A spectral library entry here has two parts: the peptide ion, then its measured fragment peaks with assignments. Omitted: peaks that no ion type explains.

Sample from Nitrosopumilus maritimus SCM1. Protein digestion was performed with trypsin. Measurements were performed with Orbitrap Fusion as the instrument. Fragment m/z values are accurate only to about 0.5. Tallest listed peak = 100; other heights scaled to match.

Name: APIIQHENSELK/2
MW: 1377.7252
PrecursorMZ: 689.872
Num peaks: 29
129.1 40 y1-18
141.1 53 a2
147.1 45 y1
169.1 56 b2
242.2 13 y2-18
260.2 51 y2
282.2 85 b3
367.3 28 a4
395.3 26 b4
428.8 16 y7^2+
452.3 19 b8^2+
549.3 46 y9^2+
560.3 17 b10^2+
605.9 22 y10^2+
654.3 77 y11^2+
660.4 16 b6
680.9 31 prec-18^2+
719.4 35 y6
838.4 27 y7-18
856.5 100 y7
857.4 32 y7 13C
966.5 15 y8-18
984.5 88 y8
990.5 19 b9
1097.6 75 y9
1098.6 40 y9 13C
1119.5 48 b10
1210.7 31 y10
1211.7 24 y10 13C
Confidence: 99%

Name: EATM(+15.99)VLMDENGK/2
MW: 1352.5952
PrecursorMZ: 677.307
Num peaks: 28
129.1 11 y1-18
173.1 13 a2
183.0 17 b2-18
201.1 20 b2
204.2 10 y2
284.2 20 b3-18
302.2 19 b3
318.2 19 y3
429.2 10 y4-18
431.2 52 b4-18
432.1 10 b4-18 13C
447.2 15 y4
449.2 15 b4
530.3 23 b5-18
545.3 18 y5-17
562.3 37 y5
563.3 17 y5 13C
577.3 15 y10^2+
643.3 9 b6-18
693.3 72 y6
694.3 19 y6 13C
788.4 9 y7-18
806.4 100 y7
807.4 37 y7 13C
905.5 56 y8
906.5 26 y8 13C
1052.5 17 y9
1153.6 10 y10
Confidence: 98%